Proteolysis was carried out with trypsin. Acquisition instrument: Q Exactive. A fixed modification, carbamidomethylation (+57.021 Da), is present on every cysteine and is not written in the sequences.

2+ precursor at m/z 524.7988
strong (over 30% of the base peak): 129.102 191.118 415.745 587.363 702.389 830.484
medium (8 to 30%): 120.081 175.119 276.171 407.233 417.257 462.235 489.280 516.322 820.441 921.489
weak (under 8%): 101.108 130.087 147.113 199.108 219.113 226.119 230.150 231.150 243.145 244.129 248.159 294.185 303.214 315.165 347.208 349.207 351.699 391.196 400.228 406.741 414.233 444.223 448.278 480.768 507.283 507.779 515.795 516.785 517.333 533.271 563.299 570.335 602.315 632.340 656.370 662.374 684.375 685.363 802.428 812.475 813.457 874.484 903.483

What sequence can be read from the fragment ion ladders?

Precursor m/z 524.7988 at 2+ works out to 1047.583 Da neutral mass.

From a start of water plus a proton (19.018), the y ions read from the C-terminal end:
y1 175.119: +156.101 = R
y2 303.214: +128.095 = K
y3 417.257: +114.043 = N
y4 516.322: +99.065 = V
y5 587.363: +71.041 = A
y6 702.389: +115.026 = D
y7 830.484: +128.095 = K
MH+ exceeds the last y ion by 218.11, corresponding to a gap consistent with A + F

b series | from N-terminus | start H+ (1.007):
b2 219.113: +218.106 = a gap consistent with A + F
b3 347.208: +128.095 = K
b4 462.235: +115.027 = D
b5 533.271: +71.036 = A
b6 632.340: +99.069 = V
b8 874.484: +242.144 = a gap consistent with E + L/I, or K + N
Between the last b ion and the whole peptide (MH+ - H2O): 156.10 = R

So far the sequence reads <gap 218.106>KDAVNKR, with masses in place of the unread parts.

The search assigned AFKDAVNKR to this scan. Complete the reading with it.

The gap of 218.106 is AF, calculated 218.106.
Peptide mass: 1047.583 Da (calculated).

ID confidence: 99%
Fragment assignments: y1 = 175.119 | y2 = 303.214 | y3 = 417.257 | y4 = 516.322 | y5 = 587.363 | y5(2+) = 294.185 | y6 = 702.389 | y6(2+) = 351.699 | y7 = 830.484 | y7(2+) = 415.745 | y8(2+) = 489.280 | b2 = 219.113 | b3 = 347.208 | b4 = 462.235 | b5 = 533.271 | b6 = 632.340 | b8 = 874.484 | y3-17 = 400.228 | y5-17 = 570.335 | y6-18 = 684.375 | y6-17 = 685.363 | y7-18 = 812.475 | y7-17 = 813.457 | y7-18(2+) = 406.741 | y7-17(2+) = 407.233 | y8-17(2+) = 480.768 | b4-18 = 444.223 | a2 = 191.118 | precursor-18(2+) = 515.795 | internal NK = 243.145 | internal KD = 244.129 | internal FK = 276.171 | internal KDA = 315.165 | internal FKD = 391.196 | internal KDAV = 414.233 | imm K = 101.108 | imm F = 120.081